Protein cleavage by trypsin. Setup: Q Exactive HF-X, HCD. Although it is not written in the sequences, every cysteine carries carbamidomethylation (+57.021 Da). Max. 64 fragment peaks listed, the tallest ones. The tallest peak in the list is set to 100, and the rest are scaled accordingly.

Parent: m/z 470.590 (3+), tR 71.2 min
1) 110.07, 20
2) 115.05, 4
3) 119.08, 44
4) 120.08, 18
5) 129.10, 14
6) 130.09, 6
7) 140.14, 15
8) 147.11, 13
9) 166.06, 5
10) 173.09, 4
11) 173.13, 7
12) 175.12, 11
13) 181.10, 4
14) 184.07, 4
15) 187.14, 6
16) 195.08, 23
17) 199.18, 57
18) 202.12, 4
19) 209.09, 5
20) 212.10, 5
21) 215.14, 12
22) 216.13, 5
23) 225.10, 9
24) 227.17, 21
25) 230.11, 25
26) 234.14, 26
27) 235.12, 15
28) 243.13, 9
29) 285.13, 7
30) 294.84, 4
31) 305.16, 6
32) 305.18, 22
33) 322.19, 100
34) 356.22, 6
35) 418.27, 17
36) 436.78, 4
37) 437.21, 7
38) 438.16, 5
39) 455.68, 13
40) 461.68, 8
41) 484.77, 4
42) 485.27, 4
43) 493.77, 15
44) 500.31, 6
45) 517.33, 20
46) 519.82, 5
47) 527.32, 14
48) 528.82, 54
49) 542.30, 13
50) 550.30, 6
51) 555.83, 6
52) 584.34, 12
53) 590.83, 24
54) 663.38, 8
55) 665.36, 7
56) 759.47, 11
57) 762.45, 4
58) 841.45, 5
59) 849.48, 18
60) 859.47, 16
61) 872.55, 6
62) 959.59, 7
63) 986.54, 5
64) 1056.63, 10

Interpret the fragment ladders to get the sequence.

With m/z 470.590 and charge 3+, the precursor has a neutral mass of 1408.748 Da.

y ions: C-terminus first, starting mass water plus a proton (19.018):
y1 175.12: +156.10 = R
y2 322.19: +147.07 = F
y3 437.21: +115.02 = D
y4 550.30: +113.09 = L/I
y5 663.38: +113.08 = L/I
y6 762.45: +99.07 = V
y7 849.48: +87.03 = S
y8 986.54: +137.06 = H
Gap from the last y ion to MH+: 423.22 = a gap, left open

What the steps support is [gap 423.22]HSVLLDFR; they leave the rest open. Each L may be isoleucine.

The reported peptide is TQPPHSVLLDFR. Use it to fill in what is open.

TQPP weighs 423.212, for the gap of 423.22.
Peptide mass: 1408.746 Da (calculated).

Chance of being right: 0.99
Annotation: y2 322.19, b2 230.11, y10 2+ 590.83, imm(H) 110.07, y7 849.48, imm(F) 120.08, y8 2+ 493.77, y9 2+ 542.30, y1 175.12, y5 663.38, y3 437.21, y4 550.30, y2-NH3 305.16, b2-H2O 212.10, y8 986.54, a2 202.12, y8-H2O 2+ isotope 485.27, y6 762.45, y8-H2O 2+ 484.77